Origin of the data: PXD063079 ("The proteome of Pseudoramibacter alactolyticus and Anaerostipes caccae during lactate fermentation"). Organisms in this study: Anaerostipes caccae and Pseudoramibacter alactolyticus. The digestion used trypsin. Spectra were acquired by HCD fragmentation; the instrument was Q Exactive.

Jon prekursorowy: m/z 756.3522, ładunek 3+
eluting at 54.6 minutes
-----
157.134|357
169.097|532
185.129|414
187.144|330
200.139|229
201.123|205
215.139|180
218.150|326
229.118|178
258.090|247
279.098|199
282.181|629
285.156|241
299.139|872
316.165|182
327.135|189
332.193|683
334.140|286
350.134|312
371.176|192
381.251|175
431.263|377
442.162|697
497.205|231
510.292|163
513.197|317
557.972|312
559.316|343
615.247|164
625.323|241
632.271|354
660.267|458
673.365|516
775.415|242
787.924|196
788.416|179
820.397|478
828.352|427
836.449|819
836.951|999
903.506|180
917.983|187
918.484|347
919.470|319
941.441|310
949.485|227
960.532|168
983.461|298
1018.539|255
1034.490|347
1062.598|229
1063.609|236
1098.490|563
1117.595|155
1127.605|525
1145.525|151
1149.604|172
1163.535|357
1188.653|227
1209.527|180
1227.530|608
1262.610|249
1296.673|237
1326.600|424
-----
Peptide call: YYDAFPAIVEDYM[Oxidation]NQVNAK (99%)
Chemical formula: C103H147N23O33S; Calculated mass: 2266.0252 Da; Error: +4.2 ppm; Explained intensity: 59%; Backbone bonds with an ion: 15 of 18; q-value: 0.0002; Observed mass: 2266.035 Da; Order not shown by the fragments: P6-A7, A18-K19
What each peak is:
a2: 299.139
b3: 442.162
y3: 332.193
int(PAI): 282.181
y10: 1227.530
y9: 1098.490
y6: 673.365
y7: 820.397
b5: 660.267
b7: 828.352
y11: 1326.600
y4: 431.263
y10-CH4SO: 1163.535
a5: 632.271
y9-CH4SO: 1034.490
y5: 559.316
y2: 218.150
y8-CH4SO: 919.470
b4: 513.197
int(YDA): 350.134
b8: 941.441
y8: 983.461
int(DAF): 334.140
y11-CH4SO: 1262.610
int(PAIVED): 625.323
int(VNA): 285.156
int(YDAF): 497.205
y2-H2O: 200.139
y2-NH3: 201.123
b2: 327.135
int(AFP): 316.165
y10-H2O: 1209.527
int(PAIV): 381.251
int(PAIVE): 510.292